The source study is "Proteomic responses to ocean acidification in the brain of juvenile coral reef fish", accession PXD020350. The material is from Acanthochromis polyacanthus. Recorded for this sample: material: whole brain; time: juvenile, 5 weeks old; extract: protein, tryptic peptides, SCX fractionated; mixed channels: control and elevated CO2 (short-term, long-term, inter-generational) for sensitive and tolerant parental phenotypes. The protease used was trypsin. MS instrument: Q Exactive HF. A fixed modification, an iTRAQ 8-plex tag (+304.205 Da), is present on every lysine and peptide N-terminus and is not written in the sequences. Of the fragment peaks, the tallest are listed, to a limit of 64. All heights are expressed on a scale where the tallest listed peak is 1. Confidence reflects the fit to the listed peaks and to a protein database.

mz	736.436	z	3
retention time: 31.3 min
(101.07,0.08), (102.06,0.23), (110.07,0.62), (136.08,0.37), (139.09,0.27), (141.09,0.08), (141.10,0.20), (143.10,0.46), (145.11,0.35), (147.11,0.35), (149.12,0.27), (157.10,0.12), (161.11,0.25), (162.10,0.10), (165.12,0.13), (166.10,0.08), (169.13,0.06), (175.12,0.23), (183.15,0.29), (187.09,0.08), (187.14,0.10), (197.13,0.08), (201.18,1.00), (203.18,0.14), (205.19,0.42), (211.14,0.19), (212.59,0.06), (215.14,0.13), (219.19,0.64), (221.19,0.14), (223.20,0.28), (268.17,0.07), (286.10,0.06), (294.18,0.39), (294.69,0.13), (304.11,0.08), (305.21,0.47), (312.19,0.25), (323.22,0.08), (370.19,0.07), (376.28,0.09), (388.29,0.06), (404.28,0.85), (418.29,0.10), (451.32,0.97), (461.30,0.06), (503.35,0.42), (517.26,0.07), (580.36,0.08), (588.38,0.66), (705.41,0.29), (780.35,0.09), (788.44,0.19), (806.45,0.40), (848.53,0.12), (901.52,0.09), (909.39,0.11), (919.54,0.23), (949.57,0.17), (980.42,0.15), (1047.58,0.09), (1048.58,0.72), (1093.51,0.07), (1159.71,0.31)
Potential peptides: {"VVSN(deam)TIEPITLFHK": "95%"}
Modifications: deamidation on N4
Molecular formula: C88[13C]14H167N23[15N]2O28
Matched intensity: 55%
Cleavages seen: 10 of 13
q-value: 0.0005
Neutral mass: 2206.286 Da
Order not fixed by the main ion series: S3-N4, P8-I9, L11-F12
Ion assignments: 102.06 is immonium E | 110.07 is immonium H | 183.15 is int. PI-CO | 187.14 is int. TI-CO | 197.13 is int. TI-H2O | 211.14 is int. PI | 215.14 is int. TI | 286.10 is int. SN(deam)T-H2O | 294.18 is int. PIT-H2O | 294.69 is y2(2+) | 304.11 is int. SN(deam)T | 305.21 is cleaved tag | 312.19 is int. PIT | 376.28 is a1 | 404.28 is b1 | 451.32 is y1 | 503.35 is b2 | 580.36 is y7(2+) | 588.38 is y2 | 705.41 is b4 | 788.44 is b5-H2O | 806.45 is b5 | 848.53 is y4 | 901.52 is b6-H2O | 919.54 is b6 | 949.57 is y5 | 1048.58 is b7 | 1159.71 is y7